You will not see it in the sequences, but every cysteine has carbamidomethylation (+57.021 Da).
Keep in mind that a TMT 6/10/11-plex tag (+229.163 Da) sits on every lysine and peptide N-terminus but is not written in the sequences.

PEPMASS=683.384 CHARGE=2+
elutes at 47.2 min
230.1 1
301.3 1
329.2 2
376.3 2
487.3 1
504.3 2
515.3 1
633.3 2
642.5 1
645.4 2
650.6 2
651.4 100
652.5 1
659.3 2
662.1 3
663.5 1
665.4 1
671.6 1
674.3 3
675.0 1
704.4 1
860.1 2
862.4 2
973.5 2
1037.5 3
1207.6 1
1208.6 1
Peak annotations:
* 301.3 = a1
* 329.2 = b1
* 376.3 = y1
* 504.3 = y2
* 515.3 = b2
* 645.4 = b3-NH3
* 674.3 = precursor-H2O++
* 862.4 = b5
* 973.5 = b6-NH3
* 1037.5 = y6
Interpretation: VWM[Oxidation]AEQK
Posterior probability: 0.90
Intensity explained: 14%
Bond coverage: 4 of 6
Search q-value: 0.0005
Taxon: Homo sapiens

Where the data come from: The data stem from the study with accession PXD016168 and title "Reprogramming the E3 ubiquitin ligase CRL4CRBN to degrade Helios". The material is from Homo sapiens. Sample details: run type: fraction series; strain: Jurkat; material: cells; health: T-cell acute lymphoblastic leukemia cell line; time: 4 hours; tmt channels: vehicle (DMSO) x3, ALV1 1 µM, ALV2 1 µM; fraction: 4. Protease for the digest: trypsin. Recorded with CID fragmentation (instrument: Orbitrap Fusion Lumos). Fragments were measured at unit resolution, so match them within 0.5 m/z.